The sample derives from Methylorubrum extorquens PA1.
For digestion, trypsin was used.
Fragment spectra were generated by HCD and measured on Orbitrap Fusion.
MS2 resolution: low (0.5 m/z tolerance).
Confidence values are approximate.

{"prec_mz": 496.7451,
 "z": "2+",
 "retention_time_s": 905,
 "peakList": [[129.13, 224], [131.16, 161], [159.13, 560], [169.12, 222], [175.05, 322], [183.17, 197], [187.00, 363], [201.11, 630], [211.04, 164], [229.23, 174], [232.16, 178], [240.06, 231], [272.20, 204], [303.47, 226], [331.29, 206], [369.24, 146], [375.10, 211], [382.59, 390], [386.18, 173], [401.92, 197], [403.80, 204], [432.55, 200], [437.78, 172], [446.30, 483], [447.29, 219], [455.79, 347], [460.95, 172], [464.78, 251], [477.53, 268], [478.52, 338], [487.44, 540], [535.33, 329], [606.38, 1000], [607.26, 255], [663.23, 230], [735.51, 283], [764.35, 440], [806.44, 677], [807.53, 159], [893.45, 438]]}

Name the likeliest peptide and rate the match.
  VSAEAC[Carbamidomethyl]TVR: 99%

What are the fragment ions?
606.38 = y5; 806.44 = y7; 159.13 = a2; 487.44 = prec-H2O^2; 893.45 = y8; 187.00 = b2; 535.33 = y4; 175.05 = y1; 735.51 = y6; 607.26 = y5 13C; 240.06 = b3-H2O; 169.12 = b2-H2O; 375.10 = y3; 403.80 = y7^2; 807.53 = y7 13C; 369.24 = b4-H2O

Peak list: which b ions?
b2.

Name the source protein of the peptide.
Cellulose synthase catalytic subunit [UDP-forming] (bcsA, A0AAX3WLA0), residues 598 to 606 (other genes whose proteins hold it: 1).